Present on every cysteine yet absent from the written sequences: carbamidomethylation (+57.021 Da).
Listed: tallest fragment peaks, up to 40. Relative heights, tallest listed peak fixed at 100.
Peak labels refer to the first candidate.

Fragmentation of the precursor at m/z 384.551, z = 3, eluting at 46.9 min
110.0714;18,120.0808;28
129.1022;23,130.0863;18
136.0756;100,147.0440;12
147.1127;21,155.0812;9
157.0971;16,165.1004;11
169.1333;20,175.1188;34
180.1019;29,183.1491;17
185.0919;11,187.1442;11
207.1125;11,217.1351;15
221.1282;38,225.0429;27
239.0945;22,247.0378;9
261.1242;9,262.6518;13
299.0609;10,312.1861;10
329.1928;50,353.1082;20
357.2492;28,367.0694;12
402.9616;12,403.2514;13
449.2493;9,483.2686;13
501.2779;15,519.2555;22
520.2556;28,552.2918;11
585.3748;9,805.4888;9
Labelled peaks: y1 +R (175.1188), y3 +PG (329.1928), y3++ (165.1004), y5 +AT (501.2779), b2 +GP (155.0812), b5 +HFI (552.2918), y4-NH3++ (207.1125), y5-H2O (483.2686), imm H (110.0714), imm F (120.0808)
ID: GPHFIVATPGR (confidence 95%)
PTMs: none | Monoisotopic mass: 1150.6247 Da | Matched intensity: 25% | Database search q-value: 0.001 | Precursor neutral mass: 1150.631 Da | Residues the ladder does not order: G1-P2, H3-I5, A7-T8, P9-G10

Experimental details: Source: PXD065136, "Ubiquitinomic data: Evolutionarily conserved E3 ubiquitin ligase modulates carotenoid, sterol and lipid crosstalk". This sample is of Phaffia rhodozyma origin. The proteins were cleaved with trypsin. Fragment spectra were generated by HCD and measured on Q Exactive HF-X.